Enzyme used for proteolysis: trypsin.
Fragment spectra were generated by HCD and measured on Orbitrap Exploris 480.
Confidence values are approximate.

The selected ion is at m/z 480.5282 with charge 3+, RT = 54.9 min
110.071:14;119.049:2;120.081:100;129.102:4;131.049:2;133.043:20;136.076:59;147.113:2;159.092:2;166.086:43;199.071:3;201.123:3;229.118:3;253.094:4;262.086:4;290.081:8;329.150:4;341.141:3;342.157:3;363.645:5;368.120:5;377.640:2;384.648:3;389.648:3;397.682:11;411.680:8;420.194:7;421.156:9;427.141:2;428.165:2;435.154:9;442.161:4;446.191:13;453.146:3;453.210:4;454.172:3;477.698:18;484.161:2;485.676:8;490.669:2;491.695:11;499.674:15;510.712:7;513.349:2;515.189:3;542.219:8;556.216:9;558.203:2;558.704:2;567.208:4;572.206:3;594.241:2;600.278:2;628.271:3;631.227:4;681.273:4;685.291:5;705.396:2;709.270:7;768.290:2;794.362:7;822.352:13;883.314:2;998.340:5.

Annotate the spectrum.
m/z 110.07: imm H
m/z 120.08: imm F
m/z 133.04: imm C(cam)
m/z 136.08: imm Y
m/z 166.09: y1+
m/z 201.12: a2+
m/z 229.12: b2+
m/z 253.09: internal-DH
m/z 262.09: internal-C[Carbamidomethyl]E-CO
m/z 290.08: internal-C[Carbamidomethyl]E
m/z 329.15: y2+
m/z 342.16: internal-HFG
m/z 368.12: internal-DDH
m/z 411.68: b7++
m/z 427.14: internal-HC[Carbamidomethyl]E
m/z 453.15: internal-C[Carbamidomethyl]EY
m/z 484.16: internal-GHC[Carbamidomethyl]E
m/z 491.70: b8++
m/z 515.19: internal-DDHF
m/z 556.22: b9++
m/z 600.28: a5+
m/z 628.27: b5+
m/z 685.29: b6+
m/z 794.36: a7+
m/z 822.35: b7+

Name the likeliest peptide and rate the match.
IDDHFGHC[Carbamidomethyl]EYF (99%)